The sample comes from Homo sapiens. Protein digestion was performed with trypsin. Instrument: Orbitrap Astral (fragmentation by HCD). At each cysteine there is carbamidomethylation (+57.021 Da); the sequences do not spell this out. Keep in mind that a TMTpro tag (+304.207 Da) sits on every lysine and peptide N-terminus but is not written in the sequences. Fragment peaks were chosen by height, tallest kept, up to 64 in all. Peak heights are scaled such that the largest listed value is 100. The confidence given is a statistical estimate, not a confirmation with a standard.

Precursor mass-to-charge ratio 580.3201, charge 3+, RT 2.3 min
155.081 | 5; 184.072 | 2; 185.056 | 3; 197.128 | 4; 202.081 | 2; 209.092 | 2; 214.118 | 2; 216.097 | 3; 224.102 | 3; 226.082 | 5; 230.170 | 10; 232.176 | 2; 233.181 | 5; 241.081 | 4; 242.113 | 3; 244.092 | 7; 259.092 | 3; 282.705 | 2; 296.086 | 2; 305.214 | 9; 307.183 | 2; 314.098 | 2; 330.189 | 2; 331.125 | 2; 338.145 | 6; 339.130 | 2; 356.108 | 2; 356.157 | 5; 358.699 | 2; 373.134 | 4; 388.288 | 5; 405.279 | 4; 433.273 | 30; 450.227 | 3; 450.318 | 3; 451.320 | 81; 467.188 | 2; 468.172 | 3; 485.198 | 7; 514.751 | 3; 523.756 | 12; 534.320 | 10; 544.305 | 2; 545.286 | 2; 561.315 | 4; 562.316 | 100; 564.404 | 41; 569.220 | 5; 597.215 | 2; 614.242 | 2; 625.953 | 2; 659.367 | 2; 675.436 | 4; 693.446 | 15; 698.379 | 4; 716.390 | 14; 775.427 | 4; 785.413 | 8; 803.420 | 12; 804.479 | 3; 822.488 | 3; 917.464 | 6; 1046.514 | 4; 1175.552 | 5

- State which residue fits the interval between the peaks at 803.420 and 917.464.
  The two peaks differ by 114.044; this matches asparagine (N), residue mass 114.043.

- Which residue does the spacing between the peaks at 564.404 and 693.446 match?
  Gap: 129.042 | Match: glutamate (E) | Residue mass: 129.043

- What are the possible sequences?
  QEPGSNEEIK
Estimated confidence: 0.99

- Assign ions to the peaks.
  y1 451.32
y2 564.40
y2^2 282.71
y3 693.45
y4 822.49
b1 433.27
b2 562.32
b3 659.37
b4 716.39
b5 803.42
b6 917.46
b7 1046.51
b8 1175.55
y3-18 675.44
y4-18 804.48
b2-18 544.31
b2-17 545.29
b4-18 698.38
b5-18 785.41
a1 405.28
a2 534.32
a5 775.43
int. PG 155.08
int. SN-18 184.07
int. SN 202.08
int. NE-28 216.10
int. PGS-18 224.10
int. NE-18 226.08
int. EE-18 241.08
int. PGS 242.11
int. NE 244.09
int. EE 259.09
int. SNE 331.13
int. PGSN 356.16
int. NEE 373.13
int. PGSNE 485.20
int. PGSNEE 614.24
intact tag 305.21

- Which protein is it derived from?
  Phospholipid hydroperoxide glutathione peroxidase GPX4 (GPX4, P36969), residues 108 to 117.

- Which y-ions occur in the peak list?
  y1, y2, y3 and y4.

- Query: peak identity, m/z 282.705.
  What appears at m/z 282.705 is y2^2, namely the last 2 residues (IK), charge 2+.

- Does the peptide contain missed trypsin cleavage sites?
  None were missed.